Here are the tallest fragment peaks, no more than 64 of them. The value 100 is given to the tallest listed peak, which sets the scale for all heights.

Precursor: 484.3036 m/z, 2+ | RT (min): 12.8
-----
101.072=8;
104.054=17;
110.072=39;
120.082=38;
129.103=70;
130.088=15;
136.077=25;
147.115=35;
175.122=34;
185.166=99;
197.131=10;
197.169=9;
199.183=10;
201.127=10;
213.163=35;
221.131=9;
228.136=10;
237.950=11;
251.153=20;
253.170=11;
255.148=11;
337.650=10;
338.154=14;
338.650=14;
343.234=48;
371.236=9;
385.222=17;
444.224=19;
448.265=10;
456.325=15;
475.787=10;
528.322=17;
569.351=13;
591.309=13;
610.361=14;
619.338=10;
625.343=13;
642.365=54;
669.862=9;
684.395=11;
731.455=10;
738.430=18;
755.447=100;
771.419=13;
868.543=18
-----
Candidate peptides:
#1 VLLNGQPVK (confidence 0.99)
Modified residues: none; Explained intensity: 50%; Bonds covered: 5 of 8; Protein match: ABC transporter (DEACI_0957, A0A8S0XW73); Position in protein: 311-319; Residues the ladder does not order: G5-V8
Interpreted peaks: 101.072 = immonium Q | 129.103 = y1-18 | 130.088 = y1-17 | 147.115 = y1 | 185.166 = a2 | 197.131 = internal PV | 213.163 = b2 | 228.136 = internal LN | 528.322 = y5 | 625.343 = y6-17 | 642.365 = y6 | 738.430 = y7-17 | 755.447 = y7 | 868.543 = y8

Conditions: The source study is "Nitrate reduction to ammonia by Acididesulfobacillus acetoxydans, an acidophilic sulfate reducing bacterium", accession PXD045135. Sample from Acididesulfobacillus acetoxydans. The sample: strain: DSM 29876; material: cells; medium: anoxic basal medium with glycerol and yeast extract; time: mid-exponential phase; treatment: nitrate as electron acceptor (20 mM nitrate). The proteins had been digested by trypsin. Data were collected with HCD fragmentation on Orbitrap Exploris 480.